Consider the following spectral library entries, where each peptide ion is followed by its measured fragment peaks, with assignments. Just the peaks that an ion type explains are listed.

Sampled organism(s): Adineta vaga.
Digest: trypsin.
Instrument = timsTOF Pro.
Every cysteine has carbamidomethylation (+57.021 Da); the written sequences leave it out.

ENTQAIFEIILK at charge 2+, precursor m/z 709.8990
226.082; 10.7 [b2-H2O]
244.093; 11.0 [b2]
327.131; 16.0 [b3-H2O]
345.143; 12.4 [b3]
373.283; 11.1 [y3]
455.190; 21.3 [b4-H2O]
486.367; 18.0 [y4]
526.225; 28.8 [b5-H2O]
544.236; 16.1 [b5]
579.848; 11.8 [y10-NH3 2+]
615.406; 27.1 [y5]
639.313; 15.7 [b6-H2O]
762.473; 100.0 [y6]
875.559; 76.8 [y7]
946.597; 79.2 [y8]
1074.652; 25.8 [y9]
Confidence: secure

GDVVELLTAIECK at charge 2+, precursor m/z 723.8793
307.144; 7.8 [y2]
328.186; 10.9 [int VVE]
415.219; 4.8 [int TAIE]
418.175; 14.2 [y3-H2O]
436.185; 25.1 [y3]
500.239; 35.4 [b5]
549.271; 30.4 [y4]
585.324; 9.5 [a6]
595.315; 4.5 [b6-H2O]
613.318; 17.8 [b6]
620.307; 24.6 [y5]
721.356; 100.0 [y6]
726.403; 9.3 [b7]
834.438; 62.5 [y7]
947.525; 31.8 [y8]
Confidence: secure

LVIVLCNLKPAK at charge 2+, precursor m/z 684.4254
213.162; 18.8 [b2]
315.205; 35.0 [y3]
326.244; 35.1 [b3]
388.167; 37.2 [int LCN]
425.314; 38.4 [b4]
443.301; 24.5 [y4]
472.276; 16.8 [y8 2+]
501.253; 12.3 [int LCNL]
521.807; 19.2 [y9 2+]
578.353; 73.6 [y10 2+]
627.883; 10.4 [y11 2+]
670.423; 29.4 [y6]
812.468; 10.7 [b7]
813.434; 13.2 [y7-NH3]
830.456; 97.2 [y7]
943.536; 100.0 [y8]
1042.607; 62.0 [y9]
1155.695; 45.4 [y10]
Confidence: secure